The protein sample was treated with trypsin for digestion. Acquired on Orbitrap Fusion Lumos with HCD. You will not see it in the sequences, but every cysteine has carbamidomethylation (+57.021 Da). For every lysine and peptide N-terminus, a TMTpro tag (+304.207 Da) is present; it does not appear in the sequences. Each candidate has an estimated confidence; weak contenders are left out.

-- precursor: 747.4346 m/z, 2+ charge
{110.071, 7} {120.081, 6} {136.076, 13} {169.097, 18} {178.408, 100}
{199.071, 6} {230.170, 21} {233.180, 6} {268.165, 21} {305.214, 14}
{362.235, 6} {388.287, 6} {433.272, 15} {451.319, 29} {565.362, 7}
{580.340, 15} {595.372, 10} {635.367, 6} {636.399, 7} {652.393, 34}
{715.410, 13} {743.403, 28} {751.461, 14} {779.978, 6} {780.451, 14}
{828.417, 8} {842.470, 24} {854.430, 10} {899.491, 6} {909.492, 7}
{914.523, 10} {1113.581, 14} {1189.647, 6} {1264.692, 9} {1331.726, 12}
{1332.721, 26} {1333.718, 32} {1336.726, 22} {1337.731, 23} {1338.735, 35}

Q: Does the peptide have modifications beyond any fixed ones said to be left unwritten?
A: Negative.

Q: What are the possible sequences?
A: GAFYVGGSK
Chance of being right: 99%

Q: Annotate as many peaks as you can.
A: 120.08 (immonium F), 136.08 (immonium Y), 305.21 (tag ion), 362.24 (b1), 433.27 (b2), 451.32 (y1), 580.34 (b3), 595.37 (y3), 635.37 (y4-17), 652.39 (y4), 715.41 (a4), 743.40 (b4), 751.46 (y5), 842.47 (b5), 899.49 (b6), 914.52 (y6)

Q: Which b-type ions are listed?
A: b1, b2, b3, b4, b5 and b6.

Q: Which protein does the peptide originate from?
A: 2-(3-amino-3-carboxypropyl)histidine synthase subunit 2 (DPH2, Q9BQC3), residues 215 to 223.

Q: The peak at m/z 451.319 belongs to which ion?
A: The peak at m/z 451.319 comes from y1, that is, the last residue (K), charge 1+.

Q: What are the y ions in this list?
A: y1, y3, y4, y5 and y6.